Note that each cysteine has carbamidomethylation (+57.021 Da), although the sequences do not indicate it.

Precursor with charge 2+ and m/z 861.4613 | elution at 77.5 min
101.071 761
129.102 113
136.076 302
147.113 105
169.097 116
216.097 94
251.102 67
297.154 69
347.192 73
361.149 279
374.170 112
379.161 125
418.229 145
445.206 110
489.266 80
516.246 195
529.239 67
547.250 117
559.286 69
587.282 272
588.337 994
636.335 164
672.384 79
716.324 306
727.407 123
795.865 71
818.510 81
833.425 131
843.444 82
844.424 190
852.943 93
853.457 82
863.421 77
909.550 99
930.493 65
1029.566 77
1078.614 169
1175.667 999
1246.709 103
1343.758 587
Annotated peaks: {"147.113": "y1", "1078.614": "y10", "1175.667": "y11", "588.337": "y11 2+", "1246.709": "y12", "1343.758": "y13", "672.384": "y13 2+", "251.102": "b2", "379.161": "b3", "547.250": "b5", "129.102": "y1-H2O", "727.407": "y14-H2O 2+", "361.149": "b3-H2O", "529.239": "b5-H2O", "852.943": "precursor-NH3 2+", "169.097": "int. PA", "216.097": "int. SQ", "297.154": "int. QPA", "101.071": "imm(Q)", "136.076": "imm(Y)"}
ID: YSQPAPPYTTVASIVK (0.90)
Chemical formula: C80H124N18O24; Theoretical neutral mass: 1720.9036 Da; Explained intensity: 68%; Precursor neutral mass: 1720.908 Da

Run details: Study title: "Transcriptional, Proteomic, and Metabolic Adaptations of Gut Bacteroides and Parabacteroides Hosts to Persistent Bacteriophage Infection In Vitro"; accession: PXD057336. Enzyme: trypsin. The peptide ions were fragmented by HCD; the mass spectrometer was Orbitrap Exploris 480.